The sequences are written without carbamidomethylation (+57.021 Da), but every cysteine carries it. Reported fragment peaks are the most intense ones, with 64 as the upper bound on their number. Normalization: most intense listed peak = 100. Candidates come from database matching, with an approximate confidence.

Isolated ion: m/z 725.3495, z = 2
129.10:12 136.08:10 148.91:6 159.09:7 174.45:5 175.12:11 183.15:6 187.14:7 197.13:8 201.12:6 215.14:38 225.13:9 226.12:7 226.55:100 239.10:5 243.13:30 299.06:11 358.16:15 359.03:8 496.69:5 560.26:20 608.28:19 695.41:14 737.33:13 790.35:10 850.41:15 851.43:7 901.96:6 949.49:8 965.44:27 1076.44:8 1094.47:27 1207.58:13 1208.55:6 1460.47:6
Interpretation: ELIEDLESMSQR
Chance of being right: 0.99
Modifications: none
Formula: C59H100N16O24S
Calculated monoisotopic mass: 1448.6817 Da
Precursor mass error: +1.9 ppm
Bond coverage: 7 of 11
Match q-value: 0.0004
Matched peaks: y1 (175.12); a2 (215.14); b2-H2O (225.13); b2 (243.13); int(IED) (358.16); y5 (608.28); y6 (737.33); y7 (850.41); y8 (965.44); y9 (1094.47)

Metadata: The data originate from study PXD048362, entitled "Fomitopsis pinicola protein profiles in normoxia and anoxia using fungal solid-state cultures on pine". Species: Fomitopsis pinicola. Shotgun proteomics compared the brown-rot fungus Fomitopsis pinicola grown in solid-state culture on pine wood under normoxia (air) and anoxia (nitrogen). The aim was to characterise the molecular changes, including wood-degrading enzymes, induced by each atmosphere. Digested with trypsin. MS/MS acquired on Orbitrap Exploris 480.